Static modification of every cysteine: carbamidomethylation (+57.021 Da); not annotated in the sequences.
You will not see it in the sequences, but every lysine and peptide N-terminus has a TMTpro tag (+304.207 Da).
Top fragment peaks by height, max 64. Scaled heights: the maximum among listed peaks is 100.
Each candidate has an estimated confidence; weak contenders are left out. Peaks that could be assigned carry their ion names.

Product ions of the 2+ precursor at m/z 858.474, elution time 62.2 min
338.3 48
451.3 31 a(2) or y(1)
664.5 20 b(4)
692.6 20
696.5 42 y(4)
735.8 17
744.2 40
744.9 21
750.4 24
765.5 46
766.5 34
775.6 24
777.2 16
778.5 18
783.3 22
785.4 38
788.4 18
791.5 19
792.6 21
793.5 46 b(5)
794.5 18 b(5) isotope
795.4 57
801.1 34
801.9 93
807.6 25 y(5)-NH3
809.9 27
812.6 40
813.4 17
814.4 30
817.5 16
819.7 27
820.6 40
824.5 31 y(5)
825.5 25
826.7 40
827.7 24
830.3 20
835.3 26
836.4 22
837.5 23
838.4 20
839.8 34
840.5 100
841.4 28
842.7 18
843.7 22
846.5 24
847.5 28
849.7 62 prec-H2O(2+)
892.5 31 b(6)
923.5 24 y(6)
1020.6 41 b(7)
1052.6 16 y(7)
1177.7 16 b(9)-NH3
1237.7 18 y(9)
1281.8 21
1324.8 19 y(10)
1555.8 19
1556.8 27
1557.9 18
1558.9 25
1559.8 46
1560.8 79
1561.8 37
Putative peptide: SSGQEVQSSAK, firm
Mods: only the fixed ones
Calculated mass: 1714.9347 Da
Bonds covered: 6 of 10
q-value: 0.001
Protein: Keratin, type I cytoskeletal 9 (KRT9, P35527)
Protein's organism: Homo sapiens
Observed mass: 1714.933 Da
Cleavage: one end was not made by the enzyme
Order taken from the database: G3-Q4, S8-K11

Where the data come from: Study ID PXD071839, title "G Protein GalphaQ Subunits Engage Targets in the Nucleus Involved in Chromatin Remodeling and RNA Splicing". The biological material was derived from Homo sapiens. Sample conditions: strain: HEK293A; material: cells; extract: streptavidin pulldown of biotinylated proteins; multiplexed conditions: Galphaq(Q209L)-TurboID, Galphaq(wild type)-TurboID, TurboID-CaaX control. Enzyme: trypsin. Fragmentation was carried out by CID, with Orbitrap Fusion as the instrument. Fragment tolerance: 0.5 m/z.